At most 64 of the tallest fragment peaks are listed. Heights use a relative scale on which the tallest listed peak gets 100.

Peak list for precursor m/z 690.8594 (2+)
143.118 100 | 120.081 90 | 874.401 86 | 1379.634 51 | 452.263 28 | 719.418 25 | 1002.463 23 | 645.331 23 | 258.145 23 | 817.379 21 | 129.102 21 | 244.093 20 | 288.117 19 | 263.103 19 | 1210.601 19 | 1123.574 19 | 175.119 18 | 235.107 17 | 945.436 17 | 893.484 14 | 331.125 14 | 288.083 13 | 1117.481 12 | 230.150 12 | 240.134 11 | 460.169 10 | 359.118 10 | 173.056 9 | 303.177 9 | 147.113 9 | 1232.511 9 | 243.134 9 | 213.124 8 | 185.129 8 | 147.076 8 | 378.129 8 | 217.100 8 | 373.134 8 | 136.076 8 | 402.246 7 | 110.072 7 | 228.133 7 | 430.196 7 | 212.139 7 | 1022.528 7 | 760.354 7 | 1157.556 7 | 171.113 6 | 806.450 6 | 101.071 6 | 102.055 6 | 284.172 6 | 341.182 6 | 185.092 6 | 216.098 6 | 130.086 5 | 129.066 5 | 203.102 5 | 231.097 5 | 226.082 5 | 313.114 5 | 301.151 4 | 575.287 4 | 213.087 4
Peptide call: [Carbamidomethyl]-ISTESSPGLPAHK (0.80)
Ions assigned:
147.113 → y1
284.172 → y2
452.263 → y4
719.418 → y7
806.450 → y8
893.484 → y9
1022.528 → y10
1123.574 → y11
1210.601 → y12
171.113 → b1
258.145 → b2
129.102 → y1-H2O
130.086 → y1-NH3
303.177 → y6-NH3 2+
240.134 → b2-H2O
341.182 → b3-H2O
143.118 → a1
230.150 → a2
102.055 → imm. E
110.072 → imm. H

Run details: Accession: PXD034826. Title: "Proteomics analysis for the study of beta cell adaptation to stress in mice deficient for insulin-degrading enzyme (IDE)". This sample is of Mus musculus origin. The sample: strain: NOD; material: pancreatic islets. Proteolysis: trypsin. For these measurements the instrument was timsTOF. The software merged each recognised isotope cluster into one peak at charge 1.